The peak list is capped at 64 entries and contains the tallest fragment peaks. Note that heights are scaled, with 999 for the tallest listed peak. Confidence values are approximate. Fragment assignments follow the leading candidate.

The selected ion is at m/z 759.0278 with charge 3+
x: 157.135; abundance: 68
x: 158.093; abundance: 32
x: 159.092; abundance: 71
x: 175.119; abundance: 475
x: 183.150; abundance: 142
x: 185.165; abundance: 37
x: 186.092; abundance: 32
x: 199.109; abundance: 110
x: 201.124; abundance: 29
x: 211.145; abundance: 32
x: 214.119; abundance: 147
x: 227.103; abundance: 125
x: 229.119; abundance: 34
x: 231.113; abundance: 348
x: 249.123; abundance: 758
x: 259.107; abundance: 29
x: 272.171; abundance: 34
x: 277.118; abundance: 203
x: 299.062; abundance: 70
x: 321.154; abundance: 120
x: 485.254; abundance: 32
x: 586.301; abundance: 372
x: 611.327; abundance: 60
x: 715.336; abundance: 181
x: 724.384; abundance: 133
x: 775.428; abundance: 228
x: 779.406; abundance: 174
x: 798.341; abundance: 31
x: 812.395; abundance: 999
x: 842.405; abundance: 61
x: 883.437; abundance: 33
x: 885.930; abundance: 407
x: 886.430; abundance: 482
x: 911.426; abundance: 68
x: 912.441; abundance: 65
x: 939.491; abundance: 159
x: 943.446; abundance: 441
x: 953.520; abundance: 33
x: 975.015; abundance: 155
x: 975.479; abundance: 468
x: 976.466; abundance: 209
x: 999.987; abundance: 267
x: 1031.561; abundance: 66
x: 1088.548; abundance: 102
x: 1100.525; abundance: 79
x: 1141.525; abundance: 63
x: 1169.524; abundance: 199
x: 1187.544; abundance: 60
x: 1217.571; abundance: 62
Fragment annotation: 175.119 [y(1)], 485.254 [y(3)], 586.301 [y(4)], 715.336 [y(5)], 812.395 [y(6)], 1088.548 [y(8)], 1217.571 [y(9)], 842.405 [y(12)++], 885.930 [y(13)++], 943.446 [y(14)++], 999.987 [y(15)++], 277.118 [b(2)], 1187.544 [b(9)], 158.093 [y(1)-NH3], 321.154 [y(2)-NH3], 259.107 [b(2)-H2O], 1169.524 [b(9)-H2O], 249.123 [a(2)], 199.109 [PE-CO internal], 201.124 [ID-CO internal], 227.103 [PE internal], 229.119 [ID internal], 886.430 [y(13)++ isotope]
Interpretation: EFIDSYFREIYPETFYR
Confidence: firm
Elemental formula: C109H147N23O31
Monoisotopic mass: 2274.0633 Da
Error: -0.8 ppm
Bonds covered: 11 of 16
Neutral mass: 2274.062 Da
Order taken from the database: E1-F2, Y6-R8, I10-Y11, F15-Y16

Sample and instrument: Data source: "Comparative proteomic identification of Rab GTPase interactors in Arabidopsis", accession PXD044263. organism=Arabidopsis thaliana. Recorded for this sample: strain: Col-0; material: roots; treatment: naphthyl acetic acid; dose: 5 µM; time: 3 days after treatment (17 days growth); medium: 0.3x Murashige and Skoog, 1% sucrose, liquid; extract: anti-GFP co-immunoprecipitation of crosslinked microsomes. Protease: trypsin. What were the spectra measured on? Q Exactive.